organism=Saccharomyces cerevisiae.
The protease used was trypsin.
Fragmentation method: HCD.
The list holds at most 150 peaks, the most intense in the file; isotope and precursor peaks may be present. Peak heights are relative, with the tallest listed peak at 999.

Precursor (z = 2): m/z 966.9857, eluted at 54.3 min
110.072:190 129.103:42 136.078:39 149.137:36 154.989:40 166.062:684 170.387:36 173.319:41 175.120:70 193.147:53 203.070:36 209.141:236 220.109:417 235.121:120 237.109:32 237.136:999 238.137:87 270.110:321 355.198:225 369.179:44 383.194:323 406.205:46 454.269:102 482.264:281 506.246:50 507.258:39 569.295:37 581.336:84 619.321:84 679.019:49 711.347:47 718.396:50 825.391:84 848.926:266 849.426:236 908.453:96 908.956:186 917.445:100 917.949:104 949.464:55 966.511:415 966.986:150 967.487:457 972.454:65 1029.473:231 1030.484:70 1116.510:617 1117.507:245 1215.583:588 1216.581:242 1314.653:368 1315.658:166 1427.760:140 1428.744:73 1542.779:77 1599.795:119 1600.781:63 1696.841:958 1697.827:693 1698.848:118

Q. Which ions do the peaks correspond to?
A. 175.120 (y1 +R); 406.205 (y4 +GSS); 507.258 (y5 +T); 711.347 (y7 +FG); 825.391 (y8 +N); 972.454 (y9 +F); 1029.473 (y10 +G); 1116.510 (y11 +S); 1215.583 (y12 +V); 1314.653 (y13 +V); 1427.760 (y14 +I); 1542.779 (y15 +D); 1599.795 (y16 +G); 1696.841 (y17 +P); 848.926 (y17++); 917.445 (y18++ +H); 237.136 (b2 +VH); 506.246 (b5 +PGD); 619.321 (b6 +I); 718.396 (b7 +V); 908.453 (y18-H2O++); 908.956 (y18-NH3++); 209.141 (a2); 966.986 (parent++); 235.121 (internal HP); 270.110 (internal PGD); 383.194 (internal PGDI); 482.264 (internal PGDIV); 581.336 (internal PGDIVV); 110.072 (H immonium); 238.137 (b2 13C); 849.426 (y17++ 13C); 917.949 (y18++ 13C); 1030.484 (y10 13C); 1117.507 (y11 13C); 1216.581 (y12 13C); 1315.658 (y13 13C)

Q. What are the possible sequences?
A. VHPGDIVVSGFNFGTGSSR
How sure: 0.99

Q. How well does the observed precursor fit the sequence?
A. Calculated m/z: 966.9818; error: +4.1 ppm.

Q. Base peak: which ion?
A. For m/z 237.136, the assignment is b2: the first 2 residues (VH), charge 1+.

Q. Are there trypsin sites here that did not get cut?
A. None were missed.

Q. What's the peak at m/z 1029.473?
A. The ion y10 gives the peak at m/z 1029.473; it corresponds to the last 10 residues (GFNFGTGSSR), charge 1+.